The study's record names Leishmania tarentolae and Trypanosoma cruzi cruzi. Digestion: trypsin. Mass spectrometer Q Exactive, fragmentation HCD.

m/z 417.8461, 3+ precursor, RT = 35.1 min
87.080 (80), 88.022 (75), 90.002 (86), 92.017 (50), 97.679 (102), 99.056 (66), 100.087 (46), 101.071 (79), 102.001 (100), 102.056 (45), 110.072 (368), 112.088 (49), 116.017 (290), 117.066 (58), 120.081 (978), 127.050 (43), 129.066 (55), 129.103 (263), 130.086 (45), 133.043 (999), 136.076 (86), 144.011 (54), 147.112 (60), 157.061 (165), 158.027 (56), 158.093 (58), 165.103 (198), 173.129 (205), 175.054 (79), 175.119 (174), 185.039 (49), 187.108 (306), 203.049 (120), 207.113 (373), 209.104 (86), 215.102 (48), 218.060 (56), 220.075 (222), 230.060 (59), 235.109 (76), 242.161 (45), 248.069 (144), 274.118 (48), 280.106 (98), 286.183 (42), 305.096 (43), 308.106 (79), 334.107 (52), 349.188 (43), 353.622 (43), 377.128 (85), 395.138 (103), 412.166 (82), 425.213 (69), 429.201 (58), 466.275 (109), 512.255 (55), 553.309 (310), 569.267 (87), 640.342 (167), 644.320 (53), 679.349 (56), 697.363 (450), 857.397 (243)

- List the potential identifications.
  #1 C[Carbamidomethyl]SFC[Carbamidomethyl]GSSYRK: 99%

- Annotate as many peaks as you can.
  112.088: immonium R-NH3, 120.081: immonium F, 129.103: y1-H2O, 130.086: y1-NH3, 133.043: a1, 136.076: immonium Y, 147.112: y1, 207.113: int(SF-CO), 218.060: int(C[Carbamidomethyl]G), 220.075: a2, 230.060: b2-H2O, 235.109: int(SF), 248.069: b2, 286.183: y2-NH3, 308.106: int(FC[Carbamidomethyl]), 349.188: y6^2+, 377.128: b3-H2O, 395.138: b3, 412.166: parent-NH3^3+, 429.201: y7^2+, 466.275: y3, 553.309: y4, 640.342: y5, 679.349: y6-H2O, 697.363: y6, 857.397: y7

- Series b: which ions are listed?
  b2 and b3.